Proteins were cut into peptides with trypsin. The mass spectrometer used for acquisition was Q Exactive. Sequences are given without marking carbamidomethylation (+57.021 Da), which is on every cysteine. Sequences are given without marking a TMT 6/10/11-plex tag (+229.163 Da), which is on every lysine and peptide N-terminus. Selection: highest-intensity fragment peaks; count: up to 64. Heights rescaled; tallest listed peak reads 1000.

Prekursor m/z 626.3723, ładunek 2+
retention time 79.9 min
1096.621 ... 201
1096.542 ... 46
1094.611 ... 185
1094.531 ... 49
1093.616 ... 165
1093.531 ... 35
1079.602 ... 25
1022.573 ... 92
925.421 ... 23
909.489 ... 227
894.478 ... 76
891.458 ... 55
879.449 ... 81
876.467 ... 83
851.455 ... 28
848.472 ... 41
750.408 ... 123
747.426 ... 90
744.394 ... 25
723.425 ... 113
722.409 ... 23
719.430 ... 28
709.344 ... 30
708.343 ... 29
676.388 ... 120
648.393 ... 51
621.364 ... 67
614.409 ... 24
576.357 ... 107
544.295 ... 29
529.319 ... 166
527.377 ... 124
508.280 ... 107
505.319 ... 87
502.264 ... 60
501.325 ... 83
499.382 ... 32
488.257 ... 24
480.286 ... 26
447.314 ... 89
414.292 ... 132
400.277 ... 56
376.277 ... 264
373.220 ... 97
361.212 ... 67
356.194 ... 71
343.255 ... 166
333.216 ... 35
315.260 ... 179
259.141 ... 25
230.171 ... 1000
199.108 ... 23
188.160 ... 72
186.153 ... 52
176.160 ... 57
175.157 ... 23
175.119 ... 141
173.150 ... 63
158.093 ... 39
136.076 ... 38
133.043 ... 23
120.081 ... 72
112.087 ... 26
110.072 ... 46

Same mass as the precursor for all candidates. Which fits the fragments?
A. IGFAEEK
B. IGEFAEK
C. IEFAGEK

Best fit: B
Count the b and y ions that match: 7 for A, 11 for B and 6 for C.

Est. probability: 0.98
Fragment ions:
  120.08 immonium F
  230.17 whole tag
  315.26 a1
  343.26 b1
  376.28 y1
  400.28 b2
  501.33 a3
  505.32 y2
  529.32 b3
  576.36 y3
  648.39 a4
  676.39 b4
  719.43 a5
  723.43 y4
  747.43 b5
  848.47 a6
  876.47 b6
  909.49 y6